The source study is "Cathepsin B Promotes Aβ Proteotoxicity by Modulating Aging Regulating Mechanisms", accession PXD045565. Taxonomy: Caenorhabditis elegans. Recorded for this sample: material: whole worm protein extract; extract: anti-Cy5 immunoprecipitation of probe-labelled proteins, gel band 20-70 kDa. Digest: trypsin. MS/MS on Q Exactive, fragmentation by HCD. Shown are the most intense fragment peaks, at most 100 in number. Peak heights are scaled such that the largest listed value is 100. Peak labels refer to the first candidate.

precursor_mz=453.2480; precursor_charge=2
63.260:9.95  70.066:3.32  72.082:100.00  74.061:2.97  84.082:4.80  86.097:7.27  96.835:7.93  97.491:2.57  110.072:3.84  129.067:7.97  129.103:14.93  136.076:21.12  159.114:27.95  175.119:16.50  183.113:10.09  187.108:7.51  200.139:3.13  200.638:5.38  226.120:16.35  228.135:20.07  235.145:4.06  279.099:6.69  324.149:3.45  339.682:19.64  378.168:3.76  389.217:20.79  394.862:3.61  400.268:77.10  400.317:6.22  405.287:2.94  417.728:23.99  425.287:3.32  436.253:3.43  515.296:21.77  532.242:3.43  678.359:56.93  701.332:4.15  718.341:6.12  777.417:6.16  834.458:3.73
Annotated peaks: 175.119 (y1 +R); 400.268 (y3 +PK); 515.296 (y4 +D); 678.359 (y5 +Y); 339.682 (y5++); 389.217 (y6++ +V); 417.728 (y7++ +G); 129.067 (b2 +AG); 228.135 (b3 +V); 200.139 (a3); 279.099 (int(YD)); 378.168 (int(VYD)); 70.066 (imm P); 72.082 (imm V); 84.082 (imm K-NH3); 136.076 (imm Y)
Putative peptide: AGVYDPKR (secure)
Modifications: none
Elemental formula: C40H64N12O12
Explained intensity: 71%
Bond coverage: 6 of 7
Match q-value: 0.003
Order taken from the database: P6-K7